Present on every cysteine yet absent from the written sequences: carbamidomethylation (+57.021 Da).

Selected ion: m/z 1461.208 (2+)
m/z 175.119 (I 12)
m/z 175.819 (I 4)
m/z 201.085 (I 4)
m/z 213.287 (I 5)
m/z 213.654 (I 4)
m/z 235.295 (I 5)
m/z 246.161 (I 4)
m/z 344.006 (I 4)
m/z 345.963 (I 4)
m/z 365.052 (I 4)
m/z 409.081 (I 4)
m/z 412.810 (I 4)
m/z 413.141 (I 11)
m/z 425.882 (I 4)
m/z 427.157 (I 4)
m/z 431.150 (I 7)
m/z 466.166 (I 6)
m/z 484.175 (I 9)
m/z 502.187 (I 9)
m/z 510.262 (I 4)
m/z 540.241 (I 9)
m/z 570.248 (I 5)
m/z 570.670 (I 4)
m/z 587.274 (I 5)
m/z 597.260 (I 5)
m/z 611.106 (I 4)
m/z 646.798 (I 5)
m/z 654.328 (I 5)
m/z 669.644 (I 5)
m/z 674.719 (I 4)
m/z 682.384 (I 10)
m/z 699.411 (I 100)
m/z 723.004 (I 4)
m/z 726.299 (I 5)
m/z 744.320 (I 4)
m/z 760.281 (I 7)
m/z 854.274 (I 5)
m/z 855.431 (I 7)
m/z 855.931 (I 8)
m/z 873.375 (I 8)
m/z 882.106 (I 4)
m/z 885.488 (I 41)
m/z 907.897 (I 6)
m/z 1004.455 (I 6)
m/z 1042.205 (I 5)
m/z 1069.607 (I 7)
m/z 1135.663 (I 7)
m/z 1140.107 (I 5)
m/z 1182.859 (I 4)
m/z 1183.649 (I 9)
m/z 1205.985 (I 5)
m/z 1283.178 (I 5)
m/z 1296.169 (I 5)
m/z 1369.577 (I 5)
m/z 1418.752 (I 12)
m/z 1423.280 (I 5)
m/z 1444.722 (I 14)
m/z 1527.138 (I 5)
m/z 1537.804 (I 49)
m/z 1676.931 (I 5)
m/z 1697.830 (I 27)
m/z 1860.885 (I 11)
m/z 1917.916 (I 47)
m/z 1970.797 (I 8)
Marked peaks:
175.119  y1
699.411  y6
885.488  y7
1069.607  y9
1183.649  y10
1537.804  y13
1697.830  y14
1860.885  y15
1917.916  y16
431.150  b6
502.187  b7
744.320  b9
1004.455  b11
682.384  y6-NH3
413.141  b6-H2O
484.175  b7-H2O
597.260  b8-H2O
726.299  b9-H2O
873.375  b10-H2O
540.241  int PQENA
Potential peptides:
- GSGGGDALEFLGYCPQENALWPNLTVR: 90%
Modified residues: only the fixed ones; Formula: C129H193N35O41S; Species: Homo sapiens; Neutral mass: 2920.401 Da; Residues the ladder does not order: G1-D6, L8-E9, F10-L11, P15-E17, A19-L20, P22-V26

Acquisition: Biological source: Homo sapiens. The sample: clinical group: histologically normal; time: fetal; material: testis; extract: basic reversed-phase peptide fractionation; method: basic reversed-phase fractionation, LTQ Orbitrap Elite; fraction: 17. Proteins were cut into peptides with trypsin. Fragmentation: HCD.